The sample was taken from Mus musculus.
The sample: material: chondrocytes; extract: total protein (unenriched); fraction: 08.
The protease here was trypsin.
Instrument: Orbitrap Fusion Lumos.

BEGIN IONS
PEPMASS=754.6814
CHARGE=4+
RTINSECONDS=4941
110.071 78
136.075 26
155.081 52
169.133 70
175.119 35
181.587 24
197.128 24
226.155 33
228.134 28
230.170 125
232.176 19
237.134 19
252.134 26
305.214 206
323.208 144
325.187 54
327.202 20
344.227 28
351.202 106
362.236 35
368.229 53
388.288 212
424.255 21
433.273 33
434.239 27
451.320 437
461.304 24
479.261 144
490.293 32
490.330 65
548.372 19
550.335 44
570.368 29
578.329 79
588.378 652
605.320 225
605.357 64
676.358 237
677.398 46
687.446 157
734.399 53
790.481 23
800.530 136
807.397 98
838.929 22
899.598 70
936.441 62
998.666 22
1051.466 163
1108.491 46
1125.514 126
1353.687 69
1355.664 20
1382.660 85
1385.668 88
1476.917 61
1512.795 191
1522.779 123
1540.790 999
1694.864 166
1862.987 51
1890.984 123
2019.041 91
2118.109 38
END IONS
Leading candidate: (tmtpro)-GAGDAMENGK(tmtpro)PGPVQVVLVHK(tmtpro), probable
Elemental formula: C115[13C]21H226N30[15N]6O37S
Monoisotopic mass: 3014.7157 Da
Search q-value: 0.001
Observed mass: 3014.696 Da
Peak identities:
* 588.38 = y2+
* 451.32 = y1+
* 676.36 = b5+
* 605.32 = b4+
* 305.21 = cleaved tag
* 687.45 = y3+
* 479.26 = PGPVQ internal
* 800.53 = y4+
* 1522.78 = b10-NH3+
* 351.20 = PGPV internal
* 807.40 = b6+
* 578.33 = PGPVQV internal
* 110.07 = imm(H)
* 899.60 = y5+
* 936.44 = b7+
* 1476.92 = y11+
* 325.19 = PVQ internal
* 362.24 = b1+
* 433.27 = b2+
* 490.29 = b3+
* 570.37 = y2-H2O+
* 344.23 = y3++
* 252.13 = PGP internal
* 838.93 = b12-NH3++
* 998.67 = y6+
* 424.26 = PVQV internal
* 327.20 = VQV internal